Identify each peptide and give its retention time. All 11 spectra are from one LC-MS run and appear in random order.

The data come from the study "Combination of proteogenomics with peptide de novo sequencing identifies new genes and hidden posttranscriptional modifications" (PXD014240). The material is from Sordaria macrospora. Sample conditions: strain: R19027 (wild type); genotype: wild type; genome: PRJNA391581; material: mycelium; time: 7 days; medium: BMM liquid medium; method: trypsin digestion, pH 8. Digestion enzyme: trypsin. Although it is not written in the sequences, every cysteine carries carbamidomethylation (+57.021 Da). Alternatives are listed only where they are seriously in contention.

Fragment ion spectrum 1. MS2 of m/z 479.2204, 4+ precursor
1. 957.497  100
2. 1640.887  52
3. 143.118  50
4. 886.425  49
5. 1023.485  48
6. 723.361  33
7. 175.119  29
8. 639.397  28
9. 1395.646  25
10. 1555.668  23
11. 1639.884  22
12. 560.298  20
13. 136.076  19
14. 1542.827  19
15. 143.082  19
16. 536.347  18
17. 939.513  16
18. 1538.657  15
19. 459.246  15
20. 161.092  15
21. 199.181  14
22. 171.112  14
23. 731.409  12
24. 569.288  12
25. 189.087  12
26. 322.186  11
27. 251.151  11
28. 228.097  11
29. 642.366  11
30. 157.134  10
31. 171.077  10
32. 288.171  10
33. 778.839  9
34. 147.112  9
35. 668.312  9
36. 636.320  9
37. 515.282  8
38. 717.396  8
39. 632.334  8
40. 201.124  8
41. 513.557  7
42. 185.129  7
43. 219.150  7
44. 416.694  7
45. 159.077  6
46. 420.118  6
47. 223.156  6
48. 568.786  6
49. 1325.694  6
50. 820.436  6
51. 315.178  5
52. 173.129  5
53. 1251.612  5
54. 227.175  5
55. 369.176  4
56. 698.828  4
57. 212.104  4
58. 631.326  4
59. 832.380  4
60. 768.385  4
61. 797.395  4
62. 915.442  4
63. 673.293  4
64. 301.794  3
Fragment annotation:
175.119: y1
322.186: y2
459.246: y3
560.298: y4
723.361: y5
886.425: y6
1023.485: y7
568.786: y8^2
1251.612: y9
1395.646: y11
1555.668: y12
189.087: b2
1538.657: y12-NH3
171.077: b2-H2O
228.097: b3-H2O
161.092: a2
420.118: int(CGSD)
136.076: immonium Y
Peptide matches:
1) STGLCGSDLHYYTHFR	near certain, 99%
Recorded at 38.5 min

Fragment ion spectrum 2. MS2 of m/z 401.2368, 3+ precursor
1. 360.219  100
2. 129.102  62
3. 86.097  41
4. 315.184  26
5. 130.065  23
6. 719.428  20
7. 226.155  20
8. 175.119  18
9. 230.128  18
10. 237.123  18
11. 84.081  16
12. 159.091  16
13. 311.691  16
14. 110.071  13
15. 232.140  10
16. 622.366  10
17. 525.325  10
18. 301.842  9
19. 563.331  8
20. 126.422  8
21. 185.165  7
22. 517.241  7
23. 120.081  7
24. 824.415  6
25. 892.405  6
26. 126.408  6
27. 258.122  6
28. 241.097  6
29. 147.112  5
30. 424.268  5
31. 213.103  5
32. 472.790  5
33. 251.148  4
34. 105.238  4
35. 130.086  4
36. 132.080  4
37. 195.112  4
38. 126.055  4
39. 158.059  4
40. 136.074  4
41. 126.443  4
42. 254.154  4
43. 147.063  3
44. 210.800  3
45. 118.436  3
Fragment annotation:
175.119: y1
525.325: y4
622.366: y5
311.691: y5^2
719.428: y6
360.219: y6^2
424.268: y7^2
472.790: y8^2
258.122: b2
230.128: a2
84.081: immonium K-NH3
159.091: immonium W
Peptide matches:
1) WAPKPPPPRR	near certain, 99%
Recorded at 8.4 min

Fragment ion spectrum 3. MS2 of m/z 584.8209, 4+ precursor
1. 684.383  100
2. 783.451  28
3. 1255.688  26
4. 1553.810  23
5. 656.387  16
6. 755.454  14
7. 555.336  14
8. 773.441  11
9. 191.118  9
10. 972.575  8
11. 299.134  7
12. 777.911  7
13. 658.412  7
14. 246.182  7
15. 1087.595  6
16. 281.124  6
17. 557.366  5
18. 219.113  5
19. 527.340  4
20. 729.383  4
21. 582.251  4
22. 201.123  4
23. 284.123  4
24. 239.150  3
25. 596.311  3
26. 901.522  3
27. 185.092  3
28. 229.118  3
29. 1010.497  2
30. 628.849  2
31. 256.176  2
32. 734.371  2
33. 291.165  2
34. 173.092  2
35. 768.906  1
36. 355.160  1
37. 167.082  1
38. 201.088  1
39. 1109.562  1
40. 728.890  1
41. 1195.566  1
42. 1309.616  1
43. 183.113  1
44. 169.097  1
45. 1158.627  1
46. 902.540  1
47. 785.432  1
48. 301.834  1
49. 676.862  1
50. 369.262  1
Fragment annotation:
246.182: y2
557.366: y5
658.412: y6
773.441: y7
901.522: y8
972.575: y9
1087.595: y10
1158.627: y11
1255.688: y12
728.890: y14^2
1553.810: y15
256.176: b2
369.262: b3
555.336: b4
684.383: b5
783.451: b6
676.862: y13-NH3^2
768.906: y15-NH3^2
239.150: b2-NH3
656.387: a5
755.454: a6
167.082: int(PS-H2O)
169.097: int(PA)
185.092: int(PS)
201.123: int(EV-CO)
229.118: int(EV)
281.124: int(PSN-H2O)
284.123: int(PAD)
299.134: int(PSN)
355.160: int(PADA)
582.251: int(PSNPAD)
Peptide matches:
1) VRLWEVPSNPADAKDTPTIVK	near certain, 99%
Recorded at 51.5 min

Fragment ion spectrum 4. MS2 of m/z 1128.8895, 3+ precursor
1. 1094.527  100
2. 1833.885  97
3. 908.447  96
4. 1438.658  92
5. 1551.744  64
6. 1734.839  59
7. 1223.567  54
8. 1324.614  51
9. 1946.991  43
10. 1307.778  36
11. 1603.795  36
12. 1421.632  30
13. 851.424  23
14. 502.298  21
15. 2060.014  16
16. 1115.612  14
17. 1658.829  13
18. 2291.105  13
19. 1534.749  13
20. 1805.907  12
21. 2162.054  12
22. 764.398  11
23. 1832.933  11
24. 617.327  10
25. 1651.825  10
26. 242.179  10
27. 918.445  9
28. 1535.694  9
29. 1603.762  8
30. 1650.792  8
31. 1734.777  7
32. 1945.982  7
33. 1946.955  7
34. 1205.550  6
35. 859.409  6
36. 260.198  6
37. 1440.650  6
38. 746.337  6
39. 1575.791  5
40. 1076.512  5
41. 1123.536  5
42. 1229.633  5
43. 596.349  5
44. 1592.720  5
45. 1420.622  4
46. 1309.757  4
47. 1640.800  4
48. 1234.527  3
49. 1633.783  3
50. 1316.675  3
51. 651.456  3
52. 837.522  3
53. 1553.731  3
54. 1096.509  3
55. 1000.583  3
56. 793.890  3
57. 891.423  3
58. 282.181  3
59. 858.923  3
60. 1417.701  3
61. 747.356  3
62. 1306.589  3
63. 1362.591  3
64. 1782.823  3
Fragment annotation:
260.198: y2
502.298: y4
617.327: y5
764.398: y6
851.424: y7
908.447: y8
1094.527: y9
1223.567: y10
1324.614: y11
1438.658: y12
1551.744: y13
1650.792: y14
891.423: y15^2
651.456: b6
837.522: b8
1000.583: b9
1115.612: b10
1229.633: b11
1316.675: b12
1603.795: b15
1734.839: b16
1833.885: b17
1946.991: b18
2162.054: b20
2291.105: b21
747.356: y6-NH3
1076.512: y9-H2O
1205.550: y10-H2O
1306.589: y11-H2O
1421.632: y12-NH3
1633.783: y14-NH3
793.890: b15-NH3^2
858.923: b16-H2O^2
859.409: b16-NH3^2
1575.791: a15
1805.907: a17
282.181: int(PLA)
Peptide matches:
1) LKKPLAGEYDNSTGEMVINTEWGSFDNQLK	near certain, 99%
Recorded at 64.5 min

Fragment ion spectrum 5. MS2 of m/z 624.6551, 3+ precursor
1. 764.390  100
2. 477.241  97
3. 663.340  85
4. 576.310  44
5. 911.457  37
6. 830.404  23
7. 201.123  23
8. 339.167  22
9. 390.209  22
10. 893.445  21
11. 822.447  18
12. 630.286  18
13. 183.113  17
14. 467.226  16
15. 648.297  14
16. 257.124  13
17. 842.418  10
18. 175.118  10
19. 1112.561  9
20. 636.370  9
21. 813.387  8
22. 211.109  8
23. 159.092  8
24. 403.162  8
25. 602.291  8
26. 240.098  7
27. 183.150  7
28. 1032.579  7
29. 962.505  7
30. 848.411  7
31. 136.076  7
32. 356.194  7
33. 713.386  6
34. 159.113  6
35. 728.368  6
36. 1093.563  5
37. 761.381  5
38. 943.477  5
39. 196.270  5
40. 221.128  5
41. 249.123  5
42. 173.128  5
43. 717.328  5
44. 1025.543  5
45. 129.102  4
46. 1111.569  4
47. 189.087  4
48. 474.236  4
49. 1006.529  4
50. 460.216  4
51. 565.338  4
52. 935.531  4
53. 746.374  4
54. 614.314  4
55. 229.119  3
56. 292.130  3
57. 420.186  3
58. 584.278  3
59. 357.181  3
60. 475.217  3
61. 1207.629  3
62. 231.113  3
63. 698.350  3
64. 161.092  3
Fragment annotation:
175.118: y1
390.209: y3
477.241: y4
576.310: y5
663.340: y6
764.390: y7
911.457: y8
1111.569: y10
229.119: b2
648.297: b5
761.381: b6
848.411: b7
460.216: y4-NH3
746.374: y7-H2O
893.445: y8-H2O
1006.529: y9-H2O
1093.563: y10-H2O
1207.629: y11-NH3
211.109: b2-H2O
339.167: b3-H2O
467.226: b4-H2O
630.286: b5-H2O
830.404: b7-H2O
943.477: b8-H2O
201.123: a2
161.092: int(TS-CO)
189.087: int(TS)
221.128: int(FT-CO)
231.113: int(FT-H2O)
249.123: int(FT)
257.124: int(QQ)
292.130: int(QY)
356.194: int(VQQ)
420.186: int(QQY)
136.076: immonium Y
Peptide matches:
1) EVQQYLSLFTSVSSQR	near certain, 99%
Apparently also in the isolation window: AAKVEDVEPIWASLFAK [z=3] - b6 614.314, y6 636.370, b7 713.386, y7 822.447, b8 842.418, y8 935.531, y9 1032.579
Recorded at 79.0 min

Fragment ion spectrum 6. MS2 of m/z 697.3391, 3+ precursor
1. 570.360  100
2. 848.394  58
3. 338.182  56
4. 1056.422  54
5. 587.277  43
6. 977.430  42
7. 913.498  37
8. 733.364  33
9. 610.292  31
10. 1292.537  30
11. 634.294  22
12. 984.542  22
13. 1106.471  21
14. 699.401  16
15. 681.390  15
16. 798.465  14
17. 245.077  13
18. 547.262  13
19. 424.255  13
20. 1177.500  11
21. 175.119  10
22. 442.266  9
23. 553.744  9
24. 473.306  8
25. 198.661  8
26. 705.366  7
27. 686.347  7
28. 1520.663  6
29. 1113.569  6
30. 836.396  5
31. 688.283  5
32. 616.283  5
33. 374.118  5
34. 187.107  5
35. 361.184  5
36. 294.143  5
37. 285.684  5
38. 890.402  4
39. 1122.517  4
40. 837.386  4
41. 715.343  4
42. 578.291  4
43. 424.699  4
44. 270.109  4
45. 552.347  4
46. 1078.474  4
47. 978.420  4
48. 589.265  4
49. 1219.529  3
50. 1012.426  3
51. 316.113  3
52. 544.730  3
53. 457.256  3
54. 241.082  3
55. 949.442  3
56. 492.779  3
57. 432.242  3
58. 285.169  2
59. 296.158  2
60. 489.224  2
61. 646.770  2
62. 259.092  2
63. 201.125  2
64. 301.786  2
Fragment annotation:
473.306: y4
570.360: y5
285.684: y5^2
699.401: y6
798.465: y7
913.498: y8
457.256: y8^2
984.542: y9
492.779: y9^2
1113.569: y10
285.169: b2
432.242: b3
547.262: b4
634.294: b5
733.364: b6
848.394: b7
424.699: b7^2
977.430: b8
489.224: b8^2
1106.471: b9
553.744: b9^2
1177.500: b10
589.265: b10^2
1292.537: b11
646.770: b11^2
1520.663: b13
552.347: y5-H2O
681.390: y6-H2O
616.283: b5-H2O
715.343: b6-H2O
544.730: b9-H2O^2
705.366: a6
949.442: a8
1078.474: a9
187.107: int(SV)
241.082: int(EE-H2O)
245.077: int(DE)
259.092: int(EE)
296.158: int(PPT)
316.113: int(EAD)
374.118: int(DEE)
424.255: int(PPTK)
Peptide matches:
1) RQFDSVDEEADVEPPTKK	near certain, 99%
Recorded at 24.9 min

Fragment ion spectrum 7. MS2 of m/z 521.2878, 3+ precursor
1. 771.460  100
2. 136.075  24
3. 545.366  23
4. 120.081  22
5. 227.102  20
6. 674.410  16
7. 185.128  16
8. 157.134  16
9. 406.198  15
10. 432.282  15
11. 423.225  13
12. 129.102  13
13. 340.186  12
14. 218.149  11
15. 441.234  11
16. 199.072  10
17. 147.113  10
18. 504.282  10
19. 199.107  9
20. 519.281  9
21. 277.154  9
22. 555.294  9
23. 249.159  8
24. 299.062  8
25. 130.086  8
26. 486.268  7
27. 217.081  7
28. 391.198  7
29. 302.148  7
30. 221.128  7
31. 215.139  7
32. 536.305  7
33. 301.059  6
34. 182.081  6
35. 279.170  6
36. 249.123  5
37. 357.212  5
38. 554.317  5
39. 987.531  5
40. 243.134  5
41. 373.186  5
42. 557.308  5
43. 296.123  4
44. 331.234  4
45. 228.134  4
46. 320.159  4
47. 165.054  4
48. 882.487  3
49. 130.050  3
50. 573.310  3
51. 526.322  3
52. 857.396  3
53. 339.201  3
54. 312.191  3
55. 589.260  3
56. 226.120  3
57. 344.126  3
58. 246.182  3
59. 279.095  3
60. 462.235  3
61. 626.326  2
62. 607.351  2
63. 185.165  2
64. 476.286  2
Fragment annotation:
147.113: y1
218.149: y2
331.234: y3
432.282: y4
545.366: y5
674.410: y6
771.460: y7
987.531: y9
185.128: b2
357.212: b4
504.282: b5
129.102: y1-H2O
130.086: y1-NH3
882.487: y8-H2O
339.201: b4-H2O
486.268: b5-H2O
557.308: b6-H2O
157.134: a2
476.286: a5
199.072: int(SE-H2O)
199.107: int(EP-CO)
215.139: int(IT)
217.081: int(SE)
221.128: int(TF-CO)
227.102: int(EP)
243.134: int(EI)
249.123: int(TF)
302.148: int(ATF-H2O)
320.159: int(ATF)
340.186: int(PEI)
391.198: int(AATF)
441.234: int(PEIT)
554.317: int(PEITI)
120.081: immonium F
Peptide matches:
1) LAATFASEPEITIAK	near certain, 99%
Recorded at 58.9 min

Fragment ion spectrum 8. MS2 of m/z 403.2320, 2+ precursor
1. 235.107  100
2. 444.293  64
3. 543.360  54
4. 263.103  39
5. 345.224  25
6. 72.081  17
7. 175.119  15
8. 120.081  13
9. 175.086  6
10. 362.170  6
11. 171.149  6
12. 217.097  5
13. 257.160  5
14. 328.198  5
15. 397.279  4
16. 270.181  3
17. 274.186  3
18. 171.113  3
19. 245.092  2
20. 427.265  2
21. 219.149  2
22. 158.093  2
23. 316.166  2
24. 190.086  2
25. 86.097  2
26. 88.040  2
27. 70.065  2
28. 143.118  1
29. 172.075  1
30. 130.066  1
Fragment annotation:
175.119: y1
274.186: y2
345.224: y3
444.293: y4
543.360: y5
263.103: b2
362.170: b3
158.093: y1-NH3
257.160: y2-NH3
328.198: y3-NH3
427.265: y4-NH3
245.092: b2-H2O
88.040: a1
235.107: a2
143.118: int(VA-CO)
171.113: int(VA)
270.181: int(VVA)
72.081: immonium V
120.081: immonium F
Peptide matches:
1) DFVVAVR	near certain, 99%
Recorded at 42.3 min

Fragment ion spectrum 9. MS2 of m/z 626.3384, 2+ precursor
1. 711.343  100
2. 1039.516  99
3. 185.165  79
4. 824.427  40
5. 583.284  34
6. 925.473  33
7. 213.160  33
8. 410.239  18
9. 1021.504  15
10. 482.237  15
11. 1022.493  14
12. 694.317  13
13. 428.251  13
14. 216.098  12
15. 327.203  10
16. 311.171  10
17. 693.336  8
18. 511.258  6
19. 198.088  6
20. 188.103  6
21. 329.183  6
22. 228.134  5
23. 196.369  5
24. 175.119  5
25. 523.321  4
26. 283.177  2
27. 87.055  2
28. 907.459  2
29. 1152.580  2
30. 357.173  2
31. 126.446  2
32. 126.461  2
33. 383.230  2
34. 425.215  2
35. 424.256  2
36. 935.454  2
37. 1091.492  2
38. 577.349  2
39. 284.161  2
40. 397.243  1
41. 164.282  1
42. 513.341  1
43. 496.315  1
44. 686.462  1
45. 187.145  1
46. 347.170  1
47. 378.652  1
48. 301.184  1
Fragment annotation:
175.119: y1
425.215: y3
482.237: y4
583.284: y5
711.343: y6
824.427: y7
925.473: y8
1039.516: y9
213.160: b2
327.203: b3
428.251: b4
693.336: y6-H2O
694.317: y6-NH3
347.170: y6-H2O^2
907.459: y8-H2O
1021.504: y9-H2O
1022.493: y9-NH3
511.258: y9-H2O^2
410.239: b4-H2O
523.321: b5-H2O
185.165: a2
188.103: int(NT-CO)
198.088: int(NT-H2O)
216.098: int(NT)
228.134: int(IN)
311.171: int(INT-H2O)
329.183: int(INT)
87.055: immonium N
Peptide matches:
1) VINTIQTGSYR	near certain, 99%
Recorded at 26.5 min

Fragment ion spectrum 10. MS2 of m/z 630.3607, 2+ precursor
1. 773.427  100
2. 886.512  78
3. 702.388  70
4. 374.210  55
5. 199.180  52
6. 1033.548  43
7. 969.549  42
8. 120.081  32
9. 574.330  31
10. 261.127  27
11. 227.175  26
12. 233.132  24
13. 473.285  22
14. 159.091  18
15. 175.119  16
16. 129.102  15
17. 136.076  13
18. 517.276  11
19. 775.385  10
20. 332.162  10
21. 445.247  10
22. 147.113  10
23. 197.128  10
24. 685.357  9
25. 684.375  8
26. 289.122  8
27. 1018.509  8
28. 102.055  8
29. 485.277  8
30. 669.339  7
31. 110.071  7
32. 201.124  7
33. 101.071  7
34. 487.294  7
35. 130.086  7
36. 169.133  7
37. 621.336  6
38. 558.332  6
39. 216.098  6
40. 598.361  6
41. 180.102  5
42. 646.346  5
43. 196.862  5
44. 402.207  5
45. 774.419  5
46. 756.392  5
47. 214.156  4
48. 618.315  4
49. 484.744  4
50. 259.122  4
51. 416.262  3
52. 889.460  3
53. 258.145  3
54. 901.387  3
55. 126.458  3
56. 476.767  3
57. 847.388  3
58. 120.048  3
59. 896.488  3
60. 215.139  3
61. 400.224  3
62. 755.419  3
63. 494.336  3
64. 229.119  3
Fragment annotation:
175.119: y1
416.262: y3
473.285: y4
574.330: y5
702.388: y6
773.427: y7
886.512: y8
1033.548: y9
517.276: y9^2
227.175: b2
374.210: b3
487.294: b4
558.332: b5
684.375: y6-H2O
685.357: y6-NH3
755.419: y7-H2O
756.392: y7-NH3
969.549: y9-CH4SO
485.277: y9-CH4SO^2
494.336: b5-CH4SO
199.180: a2
598.361: precursor-CH4SO^2
233.132: int(IM(+15.99)-CO)
261.127: int(IM(+15.99))
332.162: int(M(+15.99)LA)
445.247: int(IM(+15.99)LA)
101.071: immonium Q
Peptide matches:
1) LIM(+15.99)LAQTGQLR	near certain, 99%
Recorded at 48.4 min

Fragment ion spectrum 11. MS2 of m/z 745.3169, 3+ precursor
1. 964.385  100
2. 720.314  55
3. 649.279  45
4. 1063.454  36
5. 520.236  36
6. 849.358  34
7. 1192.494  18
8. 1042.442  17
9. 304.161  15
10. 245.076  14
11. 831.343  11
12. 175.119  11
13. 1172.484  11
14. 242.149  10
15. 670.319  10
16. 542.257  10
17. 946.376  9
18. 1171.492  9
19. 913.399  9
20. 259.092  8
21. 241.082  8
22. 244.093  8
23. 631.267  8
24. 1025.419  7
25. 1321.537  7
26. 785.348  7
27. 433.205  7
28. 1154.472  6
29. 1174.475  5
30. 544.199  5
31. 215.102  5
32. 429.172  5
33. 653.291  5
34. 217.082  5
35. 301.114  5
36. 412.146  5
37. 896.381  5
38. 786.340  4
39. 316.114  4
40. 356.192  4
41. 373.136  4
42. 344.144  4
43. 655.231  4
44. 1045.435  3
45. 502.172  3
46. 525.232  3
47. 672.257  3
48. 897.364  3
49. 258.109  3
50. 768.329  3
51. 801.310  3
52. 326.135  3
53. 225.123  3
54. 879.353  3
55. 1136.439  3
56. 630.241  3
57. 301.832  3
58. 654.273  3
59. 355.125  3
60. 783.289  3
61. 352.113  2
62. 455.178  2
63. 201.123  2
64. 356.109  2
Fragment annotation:
175.119: y1
304.161: y2
433.205: y3
520.236: y4
649.279: y5
720.314: y6
849.358: y7
964.385: y8
1063.454: y9
1192.494: y10
1321.537: y11
242.149: b2
356.192: b3
542.257: b5
670.319: b6
785.348: b7
913.399: b8
1042.442: b9
1171.492: b10
631.267: y5-H2O
831.343: y7-H2O
946.376: y8-H2O
1045.435: y9-H2O
1174.475: y10-H2O
225.123: b2-NH3
525.232: b5-NH3
653.291: b6-NH3
896.381: b8-NH3
1025.419: b9-NH3
215.102: int(VD)
217.082: int(ES)
241.082: int(EE-H2O)
244.093: int(QD)
245.076: int(DE)
258.109: int(EQ)
259.092: int(EE)
301.114: int(NGE)
316.114: int(DEA)
326.135: int(EVD-H2O)
344.144: int(EVD)
355.125: int(EQD-H2O)
373.136: int(EQD)
429.172: int(QNGE)
Peptide matches:
1) IQNGEQDQEEVDEAESEER	near certain, 99%
Recorded at 25.1 min